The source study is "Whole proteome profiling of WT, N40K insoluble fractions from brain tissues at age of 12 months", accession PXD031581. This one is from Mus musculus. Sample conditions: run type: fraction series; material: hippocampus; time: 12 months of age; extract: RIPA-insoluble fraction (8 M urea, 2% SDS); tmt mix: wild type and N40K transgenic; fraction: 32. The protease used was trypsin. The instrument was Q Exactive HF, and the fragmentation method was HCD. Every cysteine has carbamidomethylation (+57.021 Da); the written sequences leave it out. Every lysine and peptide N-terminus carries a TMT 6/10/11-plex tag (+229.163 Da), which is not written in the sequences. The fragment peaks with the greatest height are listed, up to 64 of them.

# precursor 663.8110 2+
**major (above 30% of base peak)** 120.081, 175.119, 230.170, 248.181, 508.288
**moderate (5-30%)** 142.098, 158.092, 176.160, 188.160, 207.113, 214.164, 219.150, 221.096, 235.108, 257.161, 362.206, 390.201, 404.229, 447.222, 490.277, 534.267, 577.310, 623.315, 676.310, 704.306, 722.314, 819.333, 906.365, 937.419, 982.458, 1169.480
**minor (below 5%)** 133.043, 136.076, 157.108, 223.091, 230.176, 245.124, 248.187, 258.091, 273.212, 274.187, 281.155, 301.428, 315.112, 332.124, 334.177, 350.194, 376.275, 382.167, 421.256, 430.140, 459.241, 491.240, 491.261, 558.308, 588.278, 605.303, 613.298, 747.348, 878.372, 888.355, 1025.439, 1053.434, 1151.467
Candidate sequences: {"CGPCN(+0.98)SFVR": "99%"}
Elemental formula: C52[13C]4H88N15[15N]O17S2 | Calculated monoisotopic mass: 1325.6059 Da | Precursor error: +1.1 ppm | Explained intensity: 70% | Bond coverage: 7 of 8 | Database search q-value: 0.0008 | Protein's organism: Mus musculus | Neutral mass: 1325.607 Da | Order not fixed by the main ion series: P3-C4
Peak annotations: 508.288 (y4), 175.119 (y1), 230.170 (cleaved tag), 120.081 (imm(F)), 819.333 (b5), 390.201 (b1), 362.206 (a1), 447.222 (b2), 257.161 (y2-NH3), 158.092 (y1-NH3), 235.108 (int(SF)), 906.365 (b6), 207.113 (int(SF-CO)), 623.315 (y5), 676.310 (a4), 704.306 (b4), 937.419 (y8), 490.277 (y4-H2O), 404.229 (y3-NH3), 133.043 (imm(C(cam))), 605.303 (y5-H2O), 888.355 (b6-H2O), 274.187 (y2), 1053.434 (b7), 315.112 (int(GPC)), 878.372 (a6), 1025.439 (a7), 334.177 (int(SFV)), 491.261 (y4-NH3), 258.091 (int(PC)), 430.140 (int(GPCN(+0.98))), 157.108 (y1-H2O), 421.256 (y3)